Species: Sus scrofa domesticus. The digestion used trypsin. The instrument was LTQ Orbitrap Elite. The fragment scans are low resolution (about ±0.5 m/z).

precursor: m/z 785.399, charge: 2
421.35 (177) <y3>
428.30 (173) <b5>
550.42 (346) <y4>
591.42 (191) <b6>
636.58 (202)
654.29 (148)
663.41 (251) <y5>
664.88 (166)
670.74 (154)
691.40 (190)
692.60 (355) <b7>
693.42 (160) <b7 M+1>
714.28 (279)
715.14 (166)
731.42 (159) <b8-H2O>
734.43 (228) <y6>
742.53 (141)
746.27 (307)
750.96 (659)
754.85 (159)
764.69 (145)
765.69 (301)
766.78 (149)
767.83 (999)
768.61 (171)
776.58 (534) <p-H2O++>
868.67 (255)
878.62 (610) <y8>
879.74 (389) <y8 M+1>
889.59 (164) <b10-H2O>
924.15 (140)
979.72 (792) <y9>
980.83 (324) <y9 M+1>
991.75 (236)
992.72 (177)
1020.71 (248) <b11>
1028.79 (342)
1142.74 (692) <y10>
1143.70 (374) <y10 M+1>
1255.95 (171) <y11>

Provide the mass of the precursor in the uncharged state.
1568.783 Da, found by subtracting 1.00728 from the m/z and multiplying the difference by 2.

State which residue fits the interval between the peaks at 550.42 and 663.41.
Taking the difference yields 112.99, in agreement with leucine or isoleucine (L/I), residue mass 113.08.

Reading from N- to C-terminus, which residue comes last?
Arginine, written R.

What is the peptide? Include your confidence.
DGAALYTGSALEFVR
Assignment confidence: near certain, 99%

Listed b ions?
b5, b6, b7 and b11.

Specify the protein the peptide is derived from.
Collagen alpha-3(VI) chain (COL6A3, A0A8D0XST9), residues 518 to 532 (not unique: other genes encoding it, 97).

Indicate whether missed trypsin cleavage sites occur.
Zero.

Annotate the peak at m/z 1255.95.
The identity of the m/z 1255.95 peak is y11: the last 11 residues (LYTGSALEFVR), charge 1+.